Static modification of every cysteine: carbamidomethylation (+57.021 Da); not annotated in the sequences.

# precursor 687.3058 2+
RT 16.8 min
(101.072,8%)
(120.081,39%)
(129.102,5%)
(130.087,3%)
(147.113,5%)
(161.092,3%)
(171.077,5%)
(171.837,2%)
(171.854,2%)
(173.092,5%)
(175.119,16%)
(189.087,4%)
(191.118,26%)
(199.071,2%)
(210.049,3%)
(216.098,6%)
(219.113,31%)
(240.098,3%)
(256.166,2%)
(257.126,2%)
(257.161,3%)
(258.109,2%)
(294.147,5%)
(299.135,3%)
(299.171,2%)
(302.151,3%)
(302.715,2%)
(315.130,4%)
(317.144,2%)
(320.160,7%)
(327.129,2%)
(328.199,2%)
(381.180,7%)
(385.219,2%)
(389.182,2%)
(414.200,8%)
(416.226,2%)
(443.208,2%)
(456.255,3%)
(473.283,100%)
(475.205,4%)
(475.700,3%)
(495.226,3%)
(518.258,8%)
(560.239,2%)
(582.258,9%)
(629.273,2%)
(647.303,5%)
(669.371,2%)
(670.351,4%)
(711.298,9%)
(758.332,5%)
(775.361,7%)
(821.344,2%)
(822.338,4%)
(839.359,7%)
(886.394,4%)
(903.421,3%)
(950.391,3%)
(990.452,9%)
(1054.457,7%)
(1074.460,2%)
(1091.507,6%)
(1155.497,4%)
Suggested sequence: FATSQQESNSM(ox)K (99%)
Mods: oxidation on M11
Theoretical neutral mass: 1372.5929 Da
Mass error: +3.0 ppm
Intensity explained: 59%
Bonds covered: 9 of 11
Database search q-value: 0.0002
Measured neutral mass: 1372.597 Da
Peaks accounted for:
147.113 → y1
294.147 → y2
381.180 → y3
495.226 → y4
582.258 → y5
711.298 → y6
839.359 → y7
1054.457 → y9
1155.497 → y10
219.113 → b2
320.160 → b3
129.102 → y1-H2O
130.087 → y1-NH3
518.258 → y5-CH4SO
647.303 → y6-CH4SO
775.361 → y7-CH4SO
821.344 → y7-H2O
822.338 → y7-NH3
903.421 → y8-CH4SO
950.391 → y8-NH3
475.205 → y8-H2O++
475.700 → y8-NH3++
990.452 → y9-CH4SO
302.151 → b3-H2O
389.182 → b4-H2O
191.118 → a2
161.092 → internal TS-CO
171.077 → internal TS-H2O
173.092 → internal AT
189.087 → internal TS
216.098 → internal SQ
240.098 → internal QE-H2O
257.126 → internal QQ
258.109 → internal QE
299.135 → internal TSQ-H2O
317.144 → internal TSQ
101.072 → immonium Q
120.081 → immonium F

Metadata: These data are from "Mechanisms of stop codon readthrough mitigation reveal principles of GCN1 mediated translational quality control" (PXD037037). Species in the dataset: Caenorhabditis elegans and Homo sapiens. For digestion, trypsin was used. Measured on Q Exactive HF (HCD).